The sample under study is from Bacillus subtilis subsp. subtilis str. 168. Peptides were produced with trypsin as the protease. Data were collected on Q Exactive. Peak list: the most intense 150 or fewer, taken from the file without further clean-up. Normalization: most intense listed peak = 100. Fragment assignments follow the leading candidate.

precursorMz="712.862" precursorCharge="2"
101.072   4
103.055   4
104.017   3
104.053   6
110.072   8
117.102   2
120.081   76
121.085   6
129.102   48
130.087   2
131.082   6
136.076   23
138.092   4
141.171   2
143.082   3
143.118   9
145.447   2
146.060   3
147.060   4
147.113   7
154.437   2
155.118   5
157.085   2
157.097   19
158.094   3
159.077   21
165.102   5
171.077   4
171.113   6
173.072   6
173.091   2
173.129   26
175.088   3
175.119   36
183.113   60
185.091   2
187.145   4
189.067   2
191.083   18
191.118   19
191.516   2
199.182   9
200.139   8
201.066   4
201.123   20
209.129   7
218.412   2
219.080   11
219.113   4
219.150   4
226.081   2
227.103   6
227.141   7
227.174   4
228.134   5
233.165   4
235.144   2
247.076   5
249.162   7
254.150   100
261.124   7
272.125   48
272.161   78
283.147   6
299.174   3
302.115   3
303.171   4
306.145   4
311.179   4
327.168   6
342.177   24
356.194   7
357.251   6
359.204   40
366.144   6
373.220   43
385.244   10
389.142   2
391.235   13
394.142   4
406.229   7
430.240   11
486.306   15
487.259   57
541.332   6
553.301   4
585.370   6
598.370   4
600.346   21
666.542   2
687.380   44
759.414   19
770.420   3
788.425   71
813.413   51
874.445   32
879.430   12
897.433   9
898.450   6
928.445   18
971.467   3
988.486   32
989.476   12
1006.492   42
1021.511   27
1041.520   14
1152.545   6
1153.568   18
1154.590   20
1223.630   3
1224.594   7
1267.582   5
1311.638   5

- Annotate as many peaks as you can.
  - y1 +R, 175.119
- y3 +PS, 359.204
- y4 +A, 430.240
- y5 +G, 487.259
- y6 +L, 600.346
- y7 +S, 687.380
- y8 +T, 788.425
- y9 +W[+31.9898], 1006.492
- y10 +F, 1153.568
- y11 +A, 1224.594
- y12 +S, 1311.638
- b2 +LS, 201.123
- b3 +A, 272.161
- y1-NH3, 158.094
- y3-NH3, 342.177
- y8-H2O, 770.420
- y9-H2O, 988.486
- y9-NH3, 989.476
- b2-H2O, 183.113
- b3-H2O, 254.150
- a2, 173.129
- int(SA-CO), 131.082
- int(LG-CO), 143.118
- int(PS-CO), 157.097
- int(SA), 159.077
- int(LG), 171.113
- int(PS), 185.091
- int(AF-CO), 191.118
- int(AF), 219.113
- int(SAF), 306.145
- int(FW[+31.9898]), 366.144
- immonium F, 120.081
- immonium F isotope, 121.085

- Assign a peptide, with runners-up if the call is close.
  LSAFW[+31.9898]TSLGAPSR
Confidence in the match: 0.90
Competing matches: -

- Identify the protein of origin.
  Probable NADH-dependent butanol dehydrogenase 2 (yugK, O05240), residues 332 to 344.

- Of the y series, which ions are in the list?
  y1, y3, y4, y5, y6, y7, y8, y9, y10, y11 and y12.